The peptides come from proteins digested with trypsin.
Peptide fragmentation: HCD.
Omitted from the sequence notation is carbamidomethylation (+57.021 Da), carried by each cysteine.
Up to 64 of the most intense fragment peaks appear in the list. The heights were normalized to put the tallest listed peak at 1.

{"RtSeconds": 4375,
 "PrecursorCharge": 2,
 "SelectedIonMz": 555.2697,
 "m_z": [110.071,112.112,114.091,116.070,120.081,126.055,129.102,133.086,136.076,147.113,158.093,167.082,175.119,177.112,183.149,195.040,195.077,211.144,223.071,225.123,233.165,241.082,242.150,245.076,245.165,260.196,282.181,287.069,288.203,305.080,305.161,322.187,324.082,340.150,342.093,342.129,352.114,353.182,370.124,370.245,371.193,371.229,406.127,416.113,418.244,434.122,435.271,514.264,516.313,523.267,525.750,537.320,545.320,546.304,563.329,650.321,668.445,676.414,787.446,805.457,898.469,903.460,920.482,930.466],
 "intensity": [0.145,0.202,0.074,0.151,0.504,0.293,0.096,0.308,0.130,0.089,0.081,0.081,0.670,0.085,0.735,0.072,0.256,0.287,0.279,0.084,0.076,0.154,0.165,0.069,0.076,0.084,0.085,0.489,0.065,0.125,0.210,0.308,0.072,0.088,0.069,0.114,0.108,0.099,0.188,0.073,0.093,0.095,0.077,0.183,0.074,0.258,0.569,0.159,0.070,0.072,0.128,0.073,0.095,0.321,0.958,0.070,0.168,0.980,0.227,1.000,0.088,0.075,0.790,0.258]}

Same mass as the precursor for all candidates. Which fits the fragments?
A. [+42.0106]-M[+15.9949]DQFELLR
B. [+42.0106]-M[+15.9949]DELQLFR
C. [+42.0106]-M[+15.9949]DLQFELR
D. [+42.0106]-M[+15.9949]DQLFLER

Final answer: B, [+42.0106]-M[+15.9949]DELQLFR. Tally of matched b and y ions: 5 for A, 9 for B, 5 for C and 4 for D.

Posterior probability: 0.99
Assignments:
120.081,Imm-F
158.093,y1-NH3
175.119,y1
241.082,b2-CH4SO
242.150,int LQ
245.076,int DE
287.069,b2-H2O
305.080,b2
305.161,y2-NH3
322.187,y2
353.182,int ELQ-H2O
370.124,b3-CH4SO
371.193,int ELQ
406.127,a3
416.113,b3-H2O
418.244,y3-NH3
434.122,b3
435.271,y3
523.267,precursor-CH4SO 2+
545.320,y4-H2O
546.304,y4-NH3
563.329,y4
676.414,y5
787.446,y6-H2O
805.457,y6
903.460,y7-NH3
920.482,y7